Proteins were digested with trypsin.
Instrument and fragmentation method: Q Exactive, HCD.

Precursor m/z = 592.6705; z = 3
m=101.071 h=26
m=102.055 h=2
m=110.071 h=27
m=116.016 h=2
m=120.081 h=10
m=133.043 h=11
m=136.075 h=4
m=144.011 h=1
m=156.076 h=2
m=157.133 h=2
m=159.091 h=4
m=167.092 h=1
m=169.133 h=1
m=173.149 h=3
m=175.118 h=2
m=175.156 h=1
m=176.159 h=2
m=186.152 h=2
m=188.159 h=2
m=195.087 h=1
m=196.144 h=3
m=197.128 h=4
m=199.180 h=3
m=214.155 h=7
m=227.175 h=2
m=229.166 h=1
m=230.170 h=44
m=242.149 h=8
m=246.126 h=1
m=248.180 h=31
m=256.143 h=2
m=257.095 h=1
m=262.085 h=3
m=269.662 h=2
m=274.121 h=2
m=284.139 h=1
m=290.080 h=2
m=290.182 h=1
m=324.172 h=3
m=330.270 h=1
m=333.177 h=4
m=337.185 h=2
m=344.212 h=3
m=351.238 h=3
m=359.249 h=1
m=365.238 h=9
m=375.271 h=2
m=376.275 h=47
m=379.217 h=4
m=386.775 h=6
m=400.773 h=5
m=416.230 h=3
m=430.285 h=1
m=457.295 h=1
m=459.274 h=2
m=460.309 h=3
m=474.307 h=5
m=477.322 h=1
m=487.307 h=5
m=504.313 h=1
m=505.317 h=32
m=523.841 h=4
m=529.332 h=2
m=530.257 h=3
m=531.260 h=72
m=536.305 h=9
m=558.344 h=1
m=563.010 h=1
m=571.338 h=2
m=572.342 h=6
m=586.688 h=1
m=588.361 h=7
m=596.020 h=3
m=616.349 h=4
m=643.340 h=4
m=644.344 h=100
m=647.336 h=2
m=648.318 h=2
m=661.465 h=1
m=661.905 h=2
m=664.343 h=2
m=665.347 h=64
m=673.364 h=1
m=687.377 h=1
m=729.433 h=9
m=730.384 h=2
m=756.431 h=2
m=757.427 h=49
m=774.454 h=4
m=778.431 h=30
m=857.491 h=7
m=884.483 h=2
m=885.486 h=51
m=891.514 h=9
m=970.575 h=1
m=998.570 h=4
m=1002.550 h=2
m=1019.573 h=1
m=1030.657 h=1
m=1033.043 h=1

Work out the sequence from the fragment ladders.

The neutral mass calculated from the precursor m/z 592.6705 and charge 3+ is 1774.990 Da.

Starting from water plus a proton (19.018), the y series reads from the C-terminus:
y1 376.275: +357.257 = K(+229.16)
y2 505.317: +129.042 = E
y3 665.347: +160.030 = C(+57.02)
y4 778.431: +113.084 = L/I
y5 891.514: +113.083 = L/I
y6 1019.573: +128.059 = Q
Interval from the last y ion to the full peptide (MH+): 756.42 = a stretch that the mass alone does not identify

b series read N-terminus first; origin at a proton (1.007):
b ion 416.230: +415.223 = a gap that fits W, or A + D, or E + G, after taking off the terminal +229.16 (order open)
b ion 531.260: +115.030 = D
b ion 644.344: +113.084 = L/I
b ion 757.427: +113.083 = L/I
b ion 885.486: +128.059 = Q
b ion 998.570: +113.084 = L/I

Partial sequence: {415.223}DLLQLLC[+57.0215]EK[+229.1629]. Read L as L or I.

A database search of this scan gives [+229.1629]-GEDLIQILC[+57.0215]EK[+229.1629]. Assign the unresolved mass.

[+229.1629]-GE accounts for the 415.223 gap (calc. 415.227).
Its calculated mass is 1774.990 Da, and the precursor gives 1774.990.

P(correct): 0.99
Fragment assignments:
b_4 644.34
b_3 531.26
y_3 665.35
b_6 885.49
b_5 757.43
y_1 376.28
whole tag 230.17
y_2 505.32
y_4 778.43
immonium Q 101.07
immonium C(cam) 133.04
a_5 729.43
y_5 891.51
int(IQ) 242.15
int(IQ-CO) 214.16
a_6 857.49
y_2-H2O 487.31
y_3++ 333.18
b_7 998.57
a_4 616.35
int(LI-CO) 199.18
y_3-H2O++ 324.17
b_2 416.23
int(C[+57.0215]E-CO) 262.09
int(LC[+57.0215]) 274.12
immonium E 102.06
y_3-H2O 647.34
int(C[+57.0215]E) 290.08
y_3-NH3 648.32
int(LI) 227.18
y_6-NH3 1002.55
y_6 1019.57
int(LC[+57.0215]-CO) 246.13
y_1-NH3 359.25
a_7 970.58